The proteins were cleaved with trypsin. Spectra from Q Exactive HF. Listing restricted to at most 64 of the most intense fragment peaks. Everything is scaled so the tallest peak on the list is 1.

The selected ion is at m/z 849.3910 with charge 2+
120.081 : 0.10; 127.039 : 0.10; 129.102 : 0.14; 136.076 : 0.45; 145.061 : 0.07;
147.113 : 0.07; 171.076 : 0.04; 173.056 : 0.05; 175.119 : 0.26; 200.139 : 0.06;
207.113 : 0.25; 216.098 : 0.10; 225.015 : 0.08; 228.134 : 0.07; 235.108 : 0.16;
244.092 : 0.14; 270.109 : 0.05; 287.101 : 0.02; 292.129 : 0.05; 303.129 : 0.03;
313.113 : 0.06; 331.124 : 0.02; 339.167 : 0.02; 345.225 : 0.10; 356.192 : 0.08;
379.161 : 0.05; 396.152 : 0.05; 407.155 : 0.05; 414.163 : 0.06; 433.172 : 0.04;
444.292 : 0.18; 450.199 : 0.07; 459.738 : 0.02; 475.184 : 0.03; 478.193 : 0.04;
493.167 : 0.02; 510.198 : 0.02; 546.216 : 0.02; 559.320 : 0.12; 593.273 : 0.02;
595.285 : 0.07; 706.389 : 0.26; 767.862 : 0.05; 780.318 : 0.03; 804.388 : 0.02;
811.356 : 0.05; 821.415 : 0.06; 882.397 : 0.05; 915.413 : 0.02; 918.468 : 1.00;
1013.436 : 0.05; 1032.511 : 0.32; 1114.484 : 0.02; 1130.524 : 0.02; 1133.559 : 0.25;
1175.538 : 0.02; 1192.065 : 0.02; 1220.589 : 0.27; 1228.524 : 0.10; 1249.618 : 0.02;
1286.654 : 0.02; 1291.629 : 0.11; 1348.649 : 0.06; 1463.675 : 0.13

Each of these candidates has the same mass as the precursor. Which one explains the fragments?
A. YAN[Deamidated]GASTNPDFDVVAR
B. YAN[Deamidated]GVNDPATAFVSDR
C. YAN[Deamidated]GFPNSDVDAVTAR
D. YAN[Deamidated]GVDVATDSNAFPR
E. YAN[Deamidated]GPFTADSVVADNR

A fits best. Match counts for b and y ions: 19 for A, 7 for B, 7 for C, 7 for D and 7 for E.

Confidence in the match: 99%
Assigned peaks:
120.081: imm F
136.076: imm Y
145.061: N[Deamidated]G-CO internal
173.056: N[Deamidated]G internal
175.119: y1
207.113: a2
216.098: TN internal
235.108: b2
244.092: AN[Deamidated]G internal
303.129: STN internal
331.124: N[Deamidated]GAS internal
345.225: y3
379.161: a4
407.155: b4
444.292: y4
450.199: a5
459.738: y8²⁺
475.184: PDFD internal
478.193: b5
559.320: y5
706.389: y6
767.862: y15²⁺
780.318: b8
804.388: y7-NH3
821.415: y7
918.468: y8
1032.511: y9
1133.559: y10
1220.589: y11
1291.629: y12
1348.649: y13
1463.675: y14